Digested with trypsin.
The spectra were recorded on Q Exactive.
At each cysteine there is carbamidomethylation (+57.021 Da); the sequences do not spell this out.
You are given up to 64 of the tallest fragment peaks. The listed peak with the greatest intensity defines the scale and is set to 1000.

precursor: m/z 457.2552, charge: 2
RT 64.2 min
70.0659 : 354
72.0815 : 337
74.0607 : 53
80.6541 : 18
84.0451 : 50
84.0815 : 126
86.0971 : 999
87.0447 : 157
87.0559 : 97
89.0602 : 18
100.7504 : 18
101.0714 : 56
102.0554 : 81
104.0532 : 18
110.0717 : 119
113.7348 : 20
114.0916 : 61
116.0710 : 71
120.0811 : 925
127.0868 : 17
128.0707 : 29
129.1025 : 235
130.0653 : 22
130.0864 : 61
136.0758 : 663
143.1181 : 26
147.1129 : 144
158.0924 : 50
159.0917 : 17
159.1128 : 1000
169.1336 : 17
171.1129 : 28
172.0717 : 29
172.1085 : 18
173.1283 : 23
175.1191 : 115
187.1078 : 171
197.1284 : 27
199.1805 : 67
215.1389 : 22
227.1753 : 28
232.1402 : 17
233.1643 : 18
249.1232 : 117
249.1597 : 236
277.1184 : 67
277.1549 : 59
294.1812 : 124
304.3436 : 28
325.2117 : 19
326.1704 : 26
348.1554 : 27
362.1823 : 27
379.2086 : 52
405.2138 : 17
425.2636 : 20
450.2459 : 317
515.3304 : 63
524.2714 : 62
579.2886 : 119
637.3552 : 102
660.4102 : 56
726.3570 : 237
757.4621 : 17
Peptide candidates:
1. YLITEFK, probability 0.85
Modifications: none
Molecular formula: C45H68N8O12
Calculated mass: 912.4957 Da
Intensity explained: 52%
Bond coverage: 4 of 6
Neutral mass: 912.496 Da
Residues whose order the peaks leave open: Y1-L2, T4-E5
Marked peaks: 74.0607 (T immonium); 84.0451 (E-H2O immonium); 84.0815 (K-NH3 immonium); 86.0971 (L/I immonium); 102.0554 (E immonium); 120.0811 (F immonium); 129.1025 (y1-H2O); 130.0864 (y1-NH3); 136.0758 (Y immonium); 147.1129 (y1); 197.1284 (int(IT-H2O)); 199.1805 (int(LI-CO)); 215.1389 (int(IT)); 227.1753 (int(LI)); 249.1232 (int(EF-CO)); 249.1597 (a2); 277.1184 (int(EF)); 277.1549 (b2); 294.1812 (y2); 405.2138 (y3-H2O); 524.2714 (y4); 637.3552 (y5)